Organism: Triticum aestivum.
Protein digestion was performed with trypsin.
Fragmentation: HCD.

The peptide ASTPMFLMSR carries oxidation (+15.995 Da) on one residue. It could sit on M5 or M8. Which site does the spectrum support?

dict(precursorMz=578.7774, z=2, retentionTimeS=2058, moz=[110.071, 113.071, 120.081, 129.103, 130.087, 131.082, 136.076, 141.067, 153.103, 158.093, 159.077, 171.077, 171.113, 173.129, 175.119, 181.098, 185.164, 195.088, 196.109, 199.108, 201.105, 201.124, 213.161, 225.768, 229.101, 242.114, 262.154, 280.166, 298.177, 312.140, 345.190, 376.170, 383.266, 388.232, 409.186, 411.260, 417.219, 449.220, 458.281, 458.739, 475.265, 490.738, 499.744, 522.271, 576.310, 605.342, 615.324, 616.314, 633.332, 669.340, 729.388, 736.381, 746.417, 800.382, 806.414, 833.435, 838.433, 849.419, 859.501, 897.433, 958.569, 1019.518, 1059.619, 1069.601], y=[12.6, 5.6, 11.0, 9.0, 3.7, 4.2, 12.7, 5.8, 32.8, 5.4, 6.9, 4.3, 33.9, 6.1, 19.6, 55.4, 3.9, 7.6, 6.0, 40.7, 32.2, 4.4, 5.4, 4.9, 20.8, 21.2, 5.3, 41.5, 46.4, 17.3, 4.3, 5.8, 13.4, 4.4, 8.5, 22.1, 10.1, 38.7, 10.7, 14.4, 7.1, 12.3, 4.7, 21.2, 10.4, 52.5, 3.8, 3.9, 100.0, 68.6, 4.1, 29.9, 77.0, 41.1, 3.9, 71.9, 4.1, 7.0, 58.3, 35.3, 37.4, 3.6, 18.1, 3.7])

The location is M8: ASTPMFLM[Oxidation]SR. With the modification on M8 there is a fit to y3 at 409.186, y4 at 522.271 and y5 at 669.340; with it on M5 there is not.

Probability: 0.99
Assignments: 120.081 -> imm(F), 131.082 -> a2, 141.067 -> b2-H2O, 158.093 -> y1-NH3, 159.077 -> b2, 175.119 -> y1, 242.114 -> b3-H2O, 262.154 -> y2, 345.190 -> y3-CH4SO, 376.170 -> internal PMF, 409.186 -> y3, 417.219 -> y7-CH4SO^2+, 449.220 -> y7^2+, 490.738 -> y8-H2O^2+, 499.744 -> y8^2+, 522.271 -> y4, 605.342 -> y5-CH4SO, 669.340 -> y5, 736.381 -> y6-CH4SO, 800.382 -> y6, 833.435 -> y7-CH4SO, 897.433 -> y7